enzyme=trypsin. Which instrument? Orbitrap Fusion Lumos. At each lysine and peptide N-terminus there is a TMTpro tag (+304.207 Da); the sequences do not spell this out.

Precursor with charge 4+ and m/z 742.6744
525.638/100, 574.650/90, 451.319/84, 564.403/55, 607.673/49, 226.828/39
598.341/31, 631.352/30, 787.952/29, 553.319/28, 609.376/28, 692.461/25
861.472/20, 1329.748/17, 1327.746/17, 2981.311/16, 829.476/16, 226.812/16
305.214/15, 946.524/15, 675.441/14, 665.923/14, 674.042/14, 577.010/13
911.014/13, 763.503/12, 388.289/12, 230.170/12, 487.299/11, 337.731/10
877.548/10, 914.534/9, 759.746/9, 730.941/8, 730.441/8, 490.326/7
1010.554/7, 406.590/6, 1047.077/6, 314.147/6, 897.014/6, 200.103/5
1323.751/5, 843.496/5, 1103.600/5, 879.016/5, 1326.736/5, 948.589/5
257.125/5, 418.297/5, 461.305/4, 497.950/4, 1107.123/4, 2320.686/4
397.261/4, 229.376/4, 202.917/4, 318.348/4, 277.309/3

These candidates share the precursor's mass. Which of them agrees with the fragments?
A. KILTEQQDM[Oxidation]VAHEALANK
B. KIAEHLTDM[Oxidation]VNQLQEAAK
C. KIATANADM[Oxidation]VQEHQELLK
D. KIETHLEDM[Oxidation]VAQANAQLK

KIETHLEDM[Oxidation]VAQANAQLK (D).

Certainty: very strong, 99%
Peak labels: internal AQ = 200.103, internal ANA = 257.125, whole tag = 305.214, internal QAN = 314.147, b5+++ = 406.590, y1+ = 451.319, b7+++ = 487.299, b3++ = 490.326, b8+++ = 525.638, y2+ = 564.403, b9+++ = 574.650, b10+++ = 607.673, b5++ = 609.376, b11+++ = 631.352, b6++ = 665.923, b12+++ = 674.042, y3-NH3+ = 675.441, y3+ = 692.461, b7++ = 730.441, b7++ M+1 = 730.941, y4+ = 763.503, b8++ = 787.952, b9++ = 861.472, y5+ = 877.548, b10++ = 911.014, b11++ = 946.524, y6+ = 948.589, b12++ = 1010.554